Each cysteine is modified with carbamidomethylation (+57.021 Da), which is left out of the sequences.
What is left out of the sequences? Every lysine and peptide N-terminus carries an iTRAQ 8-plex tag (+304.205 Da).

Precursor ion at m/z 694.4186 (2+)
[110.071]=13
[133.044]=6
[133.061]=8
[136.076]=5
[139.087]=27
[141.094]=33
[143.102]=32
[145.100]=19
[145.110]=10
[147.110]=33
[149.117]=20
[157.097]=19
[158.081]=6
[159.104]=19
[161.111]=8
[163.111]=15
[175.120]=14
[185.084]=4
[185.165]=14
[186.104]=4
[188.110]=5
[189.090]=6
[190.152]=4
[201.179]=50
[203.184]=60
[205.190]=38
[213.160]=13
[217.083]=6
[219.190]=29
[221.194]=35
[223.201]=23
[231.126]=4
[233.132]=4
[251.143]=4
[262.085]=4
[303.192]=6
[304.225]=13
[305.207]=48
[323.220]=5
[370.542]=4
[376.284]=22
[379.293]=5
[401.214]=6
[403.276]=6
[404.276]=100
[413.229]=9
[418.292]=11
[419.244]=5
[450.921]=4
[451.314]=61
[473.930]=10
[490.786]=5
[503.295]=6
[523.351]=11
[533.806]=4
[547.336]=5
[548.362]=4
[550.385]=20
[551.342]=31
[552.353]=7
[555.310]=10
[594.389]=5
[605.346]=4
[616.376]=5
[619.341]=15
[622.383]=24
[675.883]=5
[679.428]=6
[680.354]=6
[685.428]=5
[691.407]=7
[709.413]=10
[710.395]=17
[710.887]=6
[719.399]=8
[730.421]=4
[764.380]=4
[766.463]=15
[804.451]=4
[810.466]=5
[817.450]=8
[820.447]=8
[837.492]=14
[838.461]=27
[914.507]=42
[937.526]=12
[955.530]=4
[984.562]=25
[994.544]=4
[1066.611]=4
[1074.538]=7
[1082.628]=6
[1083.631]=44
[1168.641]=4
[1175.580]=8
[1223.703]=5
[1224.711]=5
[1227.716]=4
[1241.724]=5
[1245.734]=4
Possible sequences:
1) VFASEVK (very strong)
PTMs: only the fixed ones
Chemical formula: C50[13C]14H106N14[15N]2O17
Precursor mass error: -7.6 ppm
Intensity explained: 29%
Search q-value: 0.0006
Observed mass: 1386.823 Da
Matched peaks: a1 at 376.284, b1 at 404.276, y1 at 451.314, a2 at 523.351, y2 at 550.385, b2 at 551.342, a3 at 594.389, b3 at 622.383, y3 at 679.428, b4-H2O at 691.407, b4 at 709.413, y4 at 766.463, a5 at 810.466, b5-H2O at 820.447, y5 at 837.492, b5 at 838.461, b6 at 937.526, y6 at 984.562

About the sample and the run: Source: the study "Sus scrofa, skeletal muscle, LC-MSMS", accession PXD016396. Sample species: Sus scrofa domesticus. Protein digestion was performed with trypsin. Precursors were fragmented using HCD; instrument: Orbitrap Fusion.